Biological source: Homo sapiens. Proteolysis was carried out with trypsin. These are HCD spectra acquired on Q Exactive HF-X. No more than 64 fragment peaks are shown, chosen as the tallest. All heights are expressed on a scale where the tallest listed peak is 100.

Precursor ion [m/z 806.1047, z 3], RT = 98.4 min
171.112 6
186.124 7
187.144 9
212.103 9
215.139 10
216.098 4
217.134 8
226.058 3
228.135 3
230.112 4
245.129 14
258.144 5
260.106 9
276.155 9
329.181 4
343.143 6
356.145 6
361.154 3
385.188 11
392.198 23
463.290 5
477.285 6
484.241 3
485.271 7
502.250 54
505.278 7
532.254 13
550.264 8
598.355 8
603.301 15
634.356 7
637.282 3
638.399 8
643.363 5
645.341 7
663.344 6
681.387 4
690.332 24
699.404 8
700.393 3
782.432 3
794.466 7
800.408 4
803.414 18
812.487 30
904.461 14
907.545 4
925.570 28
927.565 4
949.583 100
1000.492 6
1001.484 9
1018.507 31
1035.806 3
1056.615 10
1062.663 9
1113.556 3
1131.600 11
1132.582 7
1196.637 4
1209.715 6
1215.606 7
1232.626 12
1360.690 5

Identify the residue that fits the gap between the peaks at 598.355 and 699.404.
The difference is 101.049, which corresponds to threonine (T), residue mass 101.048.

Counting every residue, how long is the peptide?
22 residues long.

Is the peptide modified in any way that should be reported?
None.

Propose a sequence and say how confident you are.
GLGKEITLLMQTLNTLSTPEEK [very high]

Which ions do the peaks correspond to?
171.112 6 b2
186.124 7 internal GK
187.144 9 internal IT-CO
212.103 9 internal QT-H2O
215.139 10 internal IT
216.098 4 internal NT
217.134 8 ?
226.058 3 ?
228.135 3 b3
230.112 4 internal QT
245.129 14 ?
258.144 5 y2-H2O
260.106 9 internal MQ
276.155 9 y2
329.181 4 internal TLN
343.143 6 internal MQT-H2O
356.145 6 internal PEE
361.154 3 internal MQT
385.188 11 ?
392.198 23 ?
463.290 5 b9++
477.285 6 ?
484.241 3 y4-H2O
485.271 7 b5
502.250 54 y4
505.278 7 ?
532.254 13 ?
550.264 8 ?
598.355 8 b6
603.301 15 y5
634.356 7 b12-H2O++
637.282 3 ?
638.399 8 ?
643.363 5 b12++
645.341 7 ?
663.344 6 ?
681.387 4 b7-H2O
690.332 24 y6
699.404 8 b7
700.393 3 ?
782.432 3 ?
794.466 7 ?
800.408 4 ?
803.414 18 y7
812.487 30 b8
904.461 14 y8
907.545 4 ?
925.570 28 b9
927.565 4 ?
949.583 100 ?
1000.492 6 y9-H2O
1001.484 9 y9-NH3
1018.507 31 y9
1035.806 3 ?
1056.615 10 b10
1062.663 9 ?
1113.556 3 ?
1131.600 11 y10
1132.582 7 ?
1196.637 4 ?
1209.715 6 ?
1215.606 7 y11-NH3
1232.626 12 y11
1360.690 5 y12
Probably co-isolated: SAPFFIPTIPGLVPR [z=2] - b5 550.264, y6 638.399, y9 949.583, y10 1062.663